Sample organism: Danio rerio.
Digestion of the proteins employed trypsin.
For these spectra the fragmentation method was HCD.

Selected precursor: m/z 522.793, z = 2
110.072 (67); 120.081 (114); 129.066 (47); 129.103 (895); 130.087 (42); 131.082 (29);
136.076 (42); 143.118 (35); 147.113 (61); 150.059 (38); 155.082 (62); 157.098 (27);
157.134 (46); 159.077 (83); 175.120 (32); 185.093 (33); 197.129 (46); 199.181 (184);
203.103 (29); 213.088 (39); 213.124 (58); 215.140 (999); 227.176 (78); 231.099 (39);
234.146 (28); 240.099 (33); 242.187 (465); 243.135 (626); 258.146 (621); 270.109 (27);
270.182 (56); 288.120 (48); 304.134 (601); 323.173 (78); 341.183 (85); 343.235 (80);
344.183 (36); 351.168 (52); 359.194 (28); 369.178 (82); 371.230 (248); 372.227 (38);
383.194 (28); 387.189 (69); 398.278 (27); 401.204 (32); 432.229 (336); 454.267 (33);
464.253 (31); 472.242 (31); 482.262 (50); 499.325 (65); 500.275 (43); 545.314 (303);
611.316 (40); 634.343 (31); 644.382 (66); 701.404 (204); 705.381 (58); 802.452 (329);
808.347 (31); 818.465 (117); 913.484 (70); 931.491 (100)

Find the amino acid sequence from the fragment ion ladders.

The neutral mass calculated from the precursor m/z 522.793 and charge 2+ is 1043.571 Da.

Stepping through the y ions from the C-terminus, beginning from water plus a proton (19.018):
y1 150.059: +131.041 = M
y3 304.134: +154.075 = a gap, perhaps G + P
y4 432.229: +128.095 = K
y5 545.314: +113.085 = L/I
y6 644.382: +99.068 = V
y7 701.404: +57.022 = G
y8 802.452: +101.048 = T
y9 931.491: +129.039 = E
MH+ - last y ion: 113.09 = L/I

b ladder as read from the N-terminus, with a proton (1.007) as the base:
b2 243.135: +242.128 = a gap, perhaps E + L/I, or K + N
b3 344.183: +101.048 = T
b4 401.204: +57.021 = G
b5 500.275: +99.071 = V

Putting the steps together: LETGVLK[154.075]M. This is not a full sequence. Read L as L or I.

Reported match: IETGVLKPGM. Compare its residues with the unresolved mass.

154.075: PG, 154.074 by calculation
Peptide mass: 1043.569 Da (calculated).

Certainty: confident
Ions assigned: 129.103 internal-GV-CO; 131.082 internal-TG-CO; 150.059 y1; 155.082 internal-PG; 157.098 internal-GV; 159.077 internal-TG; 203.103 internal-ET-CO; 213.088 internal-ET-H2O; 215.140 a2; 231.099 internal-ET; 242.187 internal-LK; 243.135 b2; 258.146 internal-TGV; 270.109 internal-ETG-H2O; 270.182 internal-GVL; 288.120 internal-ETG; 304.134 y3; 344.183 b3; 371.230 b7^2; 383.194 b4-H2O; 387.189 internal-ETGV; 398.278 internal-GVLK; 401.204 b4; 432.229 y4; 482.262 b5-H2O; 500.275 b5; 545.314 y5; 644.382 y6; 701.404 y7; 802.452 y8; 913.484 y9-H2O; 931.491 y9